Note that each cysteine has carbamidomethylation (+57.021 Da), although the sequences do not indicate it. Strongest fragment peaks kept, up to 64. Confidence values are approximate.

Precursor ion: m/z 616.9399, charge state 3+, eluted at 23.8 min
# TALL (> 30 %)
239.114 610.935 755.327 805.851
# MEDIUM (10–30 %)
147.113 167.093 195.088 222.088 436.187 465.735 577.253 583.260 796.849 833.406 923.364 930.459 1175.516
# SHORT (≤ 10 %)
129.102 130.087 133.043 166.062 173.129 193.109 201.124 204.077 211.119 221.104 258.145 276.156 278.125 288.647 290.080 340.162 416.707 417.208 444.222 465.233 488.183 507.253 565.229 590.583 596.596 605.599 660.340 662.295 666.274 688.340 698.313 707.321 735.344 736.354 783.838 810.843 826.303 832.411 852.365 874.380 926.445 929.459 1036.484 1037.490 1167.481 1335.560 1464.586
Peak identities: 147.11: y1 +K; 276.16: y2 +E; 436.19: y3 +C; 565.23: y4 +E; 666.27: y5 +T; 826.30: y6 +C; 923.36: y7 +P; 1167.48: y9 +PF; 662.30: y10++ +R; 755.33: y12++ +GE; 805.85: y13++ +T; 874.38: y14++ +H; 239.11: b2 +TH; 340.16: b3 +T; 926.45: b8; 707.32: b12++; 129.10: y1-H2O; 130.09: y1-NH3; 258.15: y2-H2O; 796.85: y13-H2O++; 221.10: b2-H2O; 583.26: b10-H2O++; 698.31: b12-H2O++; 211.12: a2; 610.94: precursor-H2O+++; 290.08: internal-EC; 444.22: internal-TGER; 488.18: internal-PCTE; 133.04: imm(C(cam))
Peptide call: THTGERPFPCTECEK (99%)
PTMs: only the fixed ones; Molecular formula: C76H117N23O27S2; Calculated monoisotopic mass: 1847.7931 Da; Mass error: +2.6 ppm; Backbone bonds with an ion: 12 of 14; Order not fixed by the main ion series: G4-E5, P7-F8

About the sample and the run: The analysed material came from Homo sapiens. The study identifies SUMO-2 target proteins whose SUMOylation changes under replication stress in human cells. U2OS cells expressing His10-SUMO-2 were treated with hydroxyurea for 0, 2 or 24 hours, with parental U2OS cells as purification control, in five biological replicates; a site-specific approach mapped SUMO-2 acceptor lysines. The sample: strain: U2OS; treatment: untreated; time: 0 h; extract: His10-SUMO-2 conjugate purification (denaturing). The proteins underwent trypsin digestion. Fragmentation by HCD.